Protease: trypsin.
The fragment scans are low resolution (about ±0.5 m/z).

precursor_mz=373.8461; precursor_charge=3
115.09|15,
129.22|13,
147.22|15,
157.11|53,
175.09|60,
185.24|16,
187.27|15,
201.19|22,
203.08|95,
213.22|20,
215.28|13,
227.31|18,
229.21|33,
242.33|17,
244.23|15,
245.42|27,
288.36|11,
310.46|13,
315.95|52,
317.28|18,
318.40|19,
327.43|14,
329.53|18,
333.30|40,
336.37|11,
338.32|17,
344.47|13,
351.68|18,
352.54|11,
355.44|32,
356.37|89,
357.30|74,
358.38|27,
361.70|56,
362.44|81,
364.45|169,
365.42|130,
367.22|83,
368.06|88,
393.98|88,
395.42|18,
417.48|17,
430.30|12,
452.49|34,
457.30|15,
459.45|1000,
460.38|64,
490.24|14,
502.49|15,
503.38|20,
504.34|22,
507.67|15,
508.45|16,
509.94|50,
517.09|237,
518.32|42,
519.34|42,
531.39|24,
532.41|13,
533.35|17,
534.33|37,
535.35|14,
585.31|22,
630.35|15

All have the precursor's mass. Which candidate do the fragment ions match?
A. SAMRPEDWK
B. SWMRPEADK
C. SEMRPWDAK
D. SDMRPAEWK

Candidate D. Number of matched b and y ions: 5 for A, 6 for B, 7 for C and 12 for D.

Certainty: secure
Peak assignments: 175.09 [a2], 203.08 [b2], 333.30 [y2], 368.06 [precursor-H2O+++], 393.98 [y6++ or b7++], 459.45 [y7++], 517.09 [y8++]